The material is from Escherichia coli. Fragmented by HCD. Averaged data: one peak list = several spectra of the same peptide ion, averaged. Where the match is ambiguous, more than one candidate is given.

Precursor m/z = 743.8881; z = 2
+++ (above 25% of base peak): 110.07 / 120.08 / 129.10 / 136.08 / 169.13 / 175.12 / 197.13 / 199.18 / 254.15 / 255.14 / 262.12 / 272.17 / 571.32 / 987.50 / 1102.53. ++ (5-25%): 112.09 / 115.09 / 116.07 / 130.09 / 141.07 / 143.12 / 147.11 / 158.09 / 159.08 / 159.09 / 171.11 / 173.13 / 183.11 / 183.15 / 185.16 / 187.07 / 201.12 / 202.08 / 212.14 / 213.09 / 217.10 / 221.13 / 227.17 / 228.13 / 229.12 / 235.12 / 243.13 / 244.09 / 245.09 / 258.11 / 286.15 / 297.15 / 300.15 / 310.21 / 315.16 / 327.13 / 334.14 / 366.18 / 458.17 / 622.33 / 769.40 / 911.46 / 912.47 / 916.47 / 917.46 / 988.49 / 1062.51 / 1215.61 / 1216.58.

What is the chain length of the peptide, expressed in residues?
13 residues long.

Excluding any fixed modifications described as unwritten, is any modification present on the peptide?
None to report.

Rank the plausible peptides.
ASIIDAFFTFAQR
Probability: 0.99

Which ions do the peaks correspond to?
ion	m/z
imm(R-NH3)	112.09
imm(F)	120.08
b2-H2O	141.07
y1-NH3	158.09
b2	159.08
y1	175.12
b3-H2O	254.15
y2-NH3	286.15
int IDA	300.15
int DAF	334.14
int AFF	366.18
y5	622.33
y6	769.40
y7	916.47
y7 13C	917.46
y8	987.50
y9	1102.53
y10	1215.61

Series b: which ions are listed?
b2.

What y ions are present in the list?
y1, y5, y6, y7, y8, y9 and y10.

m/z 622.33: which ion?
Peak m/z 622.33 -> y5: the last 5 residues (TFAQR), charge 1+.